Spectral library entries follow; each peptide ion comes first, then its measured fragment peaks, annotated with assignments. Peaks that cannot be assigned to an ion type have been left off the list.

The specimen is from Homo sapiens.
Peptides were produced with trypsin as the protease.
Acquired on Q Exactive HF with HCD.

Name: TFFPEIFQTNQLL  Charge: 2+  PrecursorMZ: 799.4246
(120.0810; 62) imm. F
(132.1021; 9) y1
(216.0975; 9) int TN
(221.1286; 74) a2
(227.1027; 33) int PE
(243.1091; 14) int NQ
(245.1293; 5) int FP
(245.1868; 19) y2
(249.1237; 100) b2
(276.1340; 13) int FQ
(340.1880; 32) int PEI
(344.1573; 17) int QTN
(355.2350; 6) y3-H2O
(374.1715; 13) int FPE
(396.1915; 21) b3
(472.2153; 7) int QTNQ
(487.2561; 13) int FPEI
(615.3141; 14) int PEIFQ
(622.2888; 7) b5
(707.3792; 8) a6
(716.3625; 8) int PEIFQT
(717.3635; 11) b6-H2O
(735.3713; 18) b6
(846.4387; 5) y7-NH3
(882.4424; 6) b7
Probability correct: 99%

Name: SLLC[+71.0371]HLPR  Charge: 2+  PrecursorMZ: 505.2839
(70.0658; 34) imm. P
(86.0970; 100) imm. L/I
(110.0716; 24) imm. H
(112.0873; 3) imm. R-NH3
(158.0922; 3) y1-NH3
(173.1287; 32) a2
(175.1192; 18) y1
(183.1130; 12) b2-H2O
(201.1235; 19) b2
(261.6617; 3) y4²⁺
(272.1729; 22) y2
(348.6856; 7) y5²⁺
(385.2591; 6) y3
(405.2269; 9) y6²⁺
(425.1955; 4) int LC[+71.0371]H
(522.3155; 14) y4
(696.3622; 19) y5
(809.4430; 13) y6
Probability correct: 90%